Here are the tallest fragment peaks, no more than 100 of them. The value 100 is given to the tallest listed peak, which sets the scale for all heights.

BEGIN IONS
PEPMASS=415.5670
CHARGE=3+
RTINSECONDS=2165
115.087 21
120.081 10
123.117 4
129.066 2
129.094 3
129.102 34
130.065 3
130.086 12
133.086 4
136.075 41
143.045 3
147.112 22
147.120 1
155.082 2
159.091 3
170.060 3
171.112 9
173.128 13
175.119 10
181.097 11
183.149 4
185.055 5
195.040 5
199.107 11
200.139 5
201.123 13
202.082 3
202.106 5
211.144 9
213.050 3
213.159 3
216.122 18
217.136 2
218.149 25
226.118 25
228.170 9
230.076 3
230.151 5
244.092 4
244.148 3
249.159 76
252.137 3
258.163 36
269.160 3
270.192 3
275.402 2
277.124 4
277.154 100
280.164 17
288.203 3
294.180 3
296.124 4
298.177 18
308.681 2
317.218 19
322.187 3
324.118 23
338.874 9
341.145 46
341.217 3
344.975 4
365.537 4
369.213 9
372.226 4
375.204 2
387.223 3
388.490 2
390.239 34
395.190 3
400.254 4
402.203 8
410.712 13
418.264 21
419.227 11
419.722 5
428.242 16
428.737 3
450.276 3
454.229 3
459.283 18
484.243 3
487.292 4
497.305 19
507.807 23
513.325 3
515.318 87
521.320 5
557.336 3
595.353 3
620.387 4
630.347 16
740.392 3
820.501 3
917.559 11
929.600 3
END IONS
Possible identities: {"LYLPQDPTVAK": "99%"}
Chemical formula: C58H93N13O17; Mass error: -1.7 ppm; Bonds covered: 9 of 10; Source protein: Serine/threonine-protein kinase PAK 6 (PAK6, Q9NQU5); Location: 364-374; Species: Homo sapiens; Measured neutral mass: 1243.679 Da; Residues the ladder does not order: L1-Y2
Assignments:
277.154	b(2)
515.318	y(5)
249.159	a(2)
341.145	int(PQD)
136.075	imm. Y
258.163	y(5)++
129.102	y(1)-H2O
390.239	b(3)
226.118	int(PQ)
218.149	y(2)
147.112	y(1)
418.264	y(4)
317.218	y(3)
497.305	y(5)-H2O
298.177	int(PTV)
280.164	int(PTV-H2O)
630.347	y(6)
201.123	y(2)-NH3
130.086	y(1)-NH3
419.227	y(8)-H2O++
199.107	int(PT)
181.097	int(PT-H2O)
369.213	int(PTVA)
171.112	int(VA)
211.144	int(LP)
200.139	y(2)-H2O
419.722	y(8)-NH3++
183.149	int(LP-CO)
487.292	b(4)
244.092	int(QD)
400.254	y(4)-H2O
372.226	b(3)-H2O
454.229	int(LPQD)
740.392	y(7)-H2O

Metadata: Species: Homo sapiens. Precursor fragmentation: HCD.